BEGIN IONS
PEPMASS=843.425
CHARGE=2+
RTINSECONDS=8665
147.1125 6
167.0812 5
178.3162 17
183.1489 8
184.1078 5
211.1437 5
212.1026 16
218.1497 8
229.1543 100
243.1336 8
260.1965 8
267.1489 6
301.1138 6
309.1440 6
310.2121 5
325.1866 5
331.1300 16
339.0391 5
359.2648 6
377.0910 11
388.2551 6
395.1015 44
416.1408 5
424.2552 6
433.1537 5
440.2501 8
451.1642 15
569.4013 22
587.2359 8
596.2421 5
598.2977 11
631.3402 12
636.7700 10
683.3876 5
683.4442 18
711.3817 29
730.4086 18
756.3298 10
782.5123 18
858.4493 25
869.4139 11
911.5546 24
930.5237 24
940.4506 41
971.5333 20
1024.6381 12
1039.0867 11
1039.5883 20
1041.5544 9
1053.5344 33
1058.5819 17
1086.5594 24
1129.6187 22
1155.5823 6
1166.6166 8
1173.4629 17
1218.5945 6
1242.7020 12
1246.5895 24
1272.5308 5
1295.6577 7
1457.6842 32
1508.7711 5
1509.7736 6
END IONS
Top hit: FALEHLFIDC[Carbamidomethyl]PNPI
Certainty: 0.75
Alternatives: FALEHIFIDC[Carbamidomethyl]PNPI (0.25)
The I/L forms fit the peaks equally well.
Peak labels for the first candidate: 229.1543 = y2+ +PI, 440.2501 = y4+ +PN, 598.2977 = b5+, 711.3817 = b6+ +L, 858.4493 = b7+ +F, 971.5333 = b8+ +I, 1086.5594 = b9+ +D, 1246.5895 = b10+ +C[Carbamidomethyl], 1457.6842 = b12+ +PN, 211.1437 = y2-H2O+, 325.1866 = y3-H2O+, 683.3876 = a6+, 1218.5945 = a10+

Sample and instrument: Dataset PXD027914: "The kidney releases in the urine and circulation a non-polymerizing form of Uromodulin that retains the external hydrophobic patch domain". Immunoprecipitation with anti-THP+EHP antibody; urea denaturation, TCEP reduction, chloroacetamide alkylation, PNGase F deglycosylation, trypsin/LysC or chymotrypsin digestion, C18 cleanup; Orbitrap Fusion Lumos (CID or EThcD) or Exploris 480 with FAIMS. Sample conditions: organism: Homo sapiens; method: Orbitrap Fusion Lumos, trypsin digest, EThcD. Protein cleavage by trypsin. The data were collected using HCD fragmentation.